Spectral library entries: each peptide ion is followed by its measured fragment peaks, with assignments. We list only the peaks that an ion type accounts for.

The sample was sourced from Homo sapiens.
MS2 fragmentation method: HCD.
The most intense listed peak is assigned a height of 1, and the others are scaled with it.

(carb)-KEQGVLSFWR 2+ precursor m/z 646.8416
101.071:0.06 <immonium Q>
102.055:0.07 <immonium E>
120.081:0.14 <immonium F>
158.093:0.08 <y1-NH3>
159.091:0.17 <immonium W>
172.108:0.07 <b1>
175.119:0.53 <y1>
230.113:0.07 <EQ-CO internal>
240.097:0.07 <EQ-H2O internal>
258.108:0.07 <EQ internal>
283.140:0.15 <b2-H2O>
284.123:0.20 <b2-NH3>
301.150:0.24 <b2>
344.170:0.15 <y2-NH3>
361.197:0.13 <y2>
412.181:0.08 <b3-NH3>
508.267:0.13 <y3>
595.298:0.57 <y4>
638.324:0.12 <precursor-NH3^2>
708.382:0.77 <y5>
807.453:0.20 <y6>
864.470:1.00 <y7>
975.505:0.15 <y8-NH3>
992.530:0.40 <y8>
1121.571:0.34 <y9>
Estimated confidence: confident

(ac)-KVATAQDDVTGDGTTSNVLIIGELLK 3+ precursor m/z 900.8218
147.113:0.12 <y1>
201.124:0.09 <VT internal>
214.120:0.08 <NV internal>
260.198:0.08 <y2>
274.103:0.11 <TGD internal>
300.156:0.13 <IGE internal>
373.282:0.13 <y3>
413.241:0.13 <IIGE internal>
485.752:0.12 <b9^2>
502.326:0.08 <y4>
536.277:0.34 <b10^2>
559.347:0.92 <y5>
672.433:0.83 <y6>
692.328:0.08 <b14-H2O^2>
785.515:0.67 <y7>
843.398:0.15 <b17-H2O^2>
892.927:0.28 <b18-H2O^2>
898.598:1.00 <y8>
970.503:0.82 <b9>
997.665:0.30 <y9>
1071.549:0.38 <b10>
1111.720:0.26 <y10>
1198.746:0.30 <y11>
1243.581:0.46 <b12>
1299.793:0.31 <y12>
Estimated confidence: confident

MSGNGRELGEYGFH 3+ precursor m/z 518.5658
102.055:0.09 <immonium E>
104.053:0.57 <immonium M>
110.072:0.58 <immonium H>
120.081:0.27 <immonium F>
136.076:0.17 <immonium Y>
156.077:1.00 <y1>
191.085:0.19 <a2>
219.080:0.08 <b2>
303.145:0.09 <y2>
360.166:0.08 <y3>
523.230:0.12 <y4>
668.306:0.17 <y12^2>
668.808:0.18 <y12^2 M+1>
702.815:0.03 <y13-H2O^2>
703.316:0.08 <y13-NH3^2>
709.294:0.06 <y6>
711.823:0.40 <y13^2>
712.326:0.43 <y13^2 M+1>
Estimated confidence: confident